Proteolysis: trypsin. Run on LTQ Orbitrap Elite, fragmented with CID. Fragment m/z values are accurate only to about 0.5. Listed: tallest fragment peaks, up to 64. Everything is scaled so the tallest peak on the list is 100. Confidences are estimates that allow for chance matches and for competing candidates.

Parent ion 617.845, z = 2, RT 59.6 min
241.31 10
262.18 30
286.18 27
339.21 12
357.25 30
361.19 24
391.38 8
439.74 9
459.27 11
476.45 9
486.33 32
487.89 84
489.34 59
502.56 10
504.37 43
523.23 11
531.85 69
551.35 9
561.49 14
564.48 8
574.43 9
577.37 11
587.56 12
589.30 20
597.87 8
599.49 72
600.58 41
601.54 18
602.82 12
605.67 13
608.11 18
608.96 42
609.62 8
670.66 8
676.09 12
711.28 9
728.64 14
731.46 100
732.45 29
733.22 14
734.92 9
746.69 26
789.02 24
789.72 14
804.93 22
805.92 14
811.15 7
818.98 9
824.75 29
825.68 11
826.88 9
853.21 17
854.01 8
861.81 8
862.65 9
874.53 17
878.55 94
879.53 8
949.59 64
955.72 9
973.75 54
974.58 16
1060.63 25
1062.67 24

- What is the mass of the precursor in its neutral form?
  Using (m/z − 1.00728) × 2, the mass is 1233.675 Da.

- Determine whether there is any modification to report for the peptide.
  No.

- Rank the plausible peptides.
  TALAFLEQVSR [confident]

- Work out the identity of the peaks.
  262.18 -> y2 +SR | 361.19 -> y3 +V | 489.34 -> y4 +Q | 731.46 -> y6 +LE | 878.55 -> y7 +F | 949.59 -> y8 +A | 1062.67 -> y9 +L | 531.85 -> y9^2 | 286.18 -> b3 +TAL | 357.25 -> b4 +A | 504.37 -> b5 +F | 874.53 -> b8 +LEQ | 1060.63 -> b10 +VS | 339.21 -> b4-H2O | 486.33 -> b5-H2O | 599.49 -> b6-H2O | 608.96 -> parent-H2O^2 | 609.62 -> parent-NH3^2 | 732.45 -> y6 isotope | 879.53 -> y7 isotope